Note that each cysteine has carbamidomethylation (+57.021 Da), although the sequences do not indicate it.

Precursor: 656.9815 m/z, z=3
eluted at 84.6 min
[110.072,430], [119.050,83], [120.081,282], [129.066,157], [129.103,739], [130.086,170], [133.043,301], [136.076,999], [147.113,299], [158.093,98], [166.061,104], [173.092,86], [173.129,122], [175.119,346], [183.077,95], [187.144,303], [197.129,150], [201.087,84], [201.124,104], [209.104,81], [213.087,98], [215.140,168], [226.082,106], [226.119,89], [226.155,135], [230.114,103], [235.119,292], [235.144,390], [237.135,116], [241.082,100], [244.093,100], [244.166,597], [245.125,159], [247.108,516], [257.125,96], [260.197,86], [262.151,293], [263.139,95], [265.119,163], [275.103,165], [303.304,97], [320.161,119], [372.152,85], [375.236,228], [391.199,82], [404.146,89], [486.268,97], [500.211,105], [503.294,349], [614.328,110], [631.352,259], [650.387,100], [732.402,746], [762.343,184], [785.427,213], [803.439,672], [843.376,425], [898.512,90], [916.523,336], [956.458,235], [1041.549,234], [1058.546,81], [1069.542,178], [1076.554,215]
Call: VYGAQNEMCLATQQLSR
How sure: firm, 99%
Modifications: only the fixed ones
Molecular formula: C81H133N25O28S2
Monoisotopic mass: 1967.9193 Da
Precursor mass error: +1.7 ppm
Backbone bonds with an ion: 13 of 16
Protein: DCC-interacting protein 13-beta (Appl2, Q8K3G9)
Order not fixed by the main ion series: V1-Y2, Q5-E7
Marked peaks: 129.066 = internal-GA | 133.043 = C(cam) immonium | 136.076 = Y immonium | 158.093 = y1-NH3 | 173.092 = internal-AT | 173.129 = internal-LS-CO | 175.119 = y1 | 201.124 = internal-LS | 226.082 = internal-NE-H2O | 230.114 = internal-TQ | 235.144 = a2 | 244.093 = internal-NE | 257.125 = internal-QQ | 262.151 = y2 | 263.139 = b2 | 320.161 = b3 | 372.152 = internal-QNE | 375.236 = y3 | 391.199 = b4 | 486.268 = y4-NH3 | 503.294 = y4 | 614.328 = y5-NH3 | 631.352 = y5 | 732.402 = y6 | 762.343 = b7 | 785.427 = y7-H2O | 803.439 = y7 | 898.512 = y8-H2O | 916.523 = y8 | 1058.546 = y9-H2O | 1076.554 = y9

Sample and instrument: The sample originates from Mus musculus. Experimental condition: strain: C57BL/6J; material: isolated lung alveolar type 2 cells; genotype: Sftpc I73T knock-in (I73T/CreERT). Protease for the digest: trypsin. Instrument = Q Exactive HF; fragmentation = HCD.